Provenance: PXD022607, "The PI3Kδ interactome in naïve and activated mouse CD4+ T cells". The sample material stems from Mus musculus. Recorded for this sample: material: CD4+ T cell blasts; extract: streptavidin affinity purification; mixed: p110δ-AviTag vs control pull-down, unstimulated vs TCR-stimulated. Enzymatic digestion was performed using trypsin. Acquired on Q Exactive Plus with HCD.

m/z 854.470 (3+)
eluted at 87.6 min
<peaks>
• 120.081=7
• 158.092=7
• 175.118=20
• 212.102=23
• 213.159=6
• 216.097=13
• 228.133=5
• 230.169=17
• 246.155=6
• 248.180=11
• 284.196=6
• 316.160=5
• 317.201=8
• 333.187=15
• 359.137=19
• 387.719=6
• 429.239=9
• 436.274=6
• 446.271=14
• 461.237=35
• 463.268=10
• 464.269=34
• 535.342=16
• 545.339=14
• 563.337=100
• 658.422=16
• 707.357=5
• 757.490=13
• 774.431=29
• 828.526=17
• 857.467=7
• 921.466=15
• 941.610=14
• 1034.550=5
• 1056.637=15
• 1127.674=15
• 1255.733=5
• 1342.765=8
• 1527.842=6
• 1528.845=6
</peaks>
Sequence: [+229.1629]-SFVPNM[+15.9949]IGGASQADLAVLVISAR (almost certain, 99%)
Modified residues: a TMT 6/10/11-plex tag on the N-terminus and oxidation on M6
Bonds covered: 19 of 22
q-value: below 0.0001
Observed mass: 2560.388 Da
Order not shown by the fragments: P4-N5, G8-A10
Fragment assignments: y(1) (175.12), y(2) (246.16), y(3) (333.19), y(4) (446.27), y(5) (545.34), y(6) (658.42), y(7) (757.49), y(8) (828.53), y(9) (941.61), y(10) (1056.64), y(11) (1127.67), y(12) (1255.73), y(13) (1342.77), y(16) (1527.84), b(1) (317.20), b(2) (464.27), b(3) (563.34), b(5) (774.43), b(6) (921.47), b(7) (1034.55), y(1)-NH3 (158.09), y(3)-NH3 (316.16), y(4)-NH3 (429.24), b(6)-CH4SO (857.47), a(2) (436.27), a(3) (535.34), internal-PN (212.10), internal-VL (213.16), internal-SQ (216.10), internal-IGG (228.13), internal-LAV (284.20), internal-PNM[+15.9949] (359.14), immonium F (120.08), tag ion (230.17), y(16) iso1 (1528.85)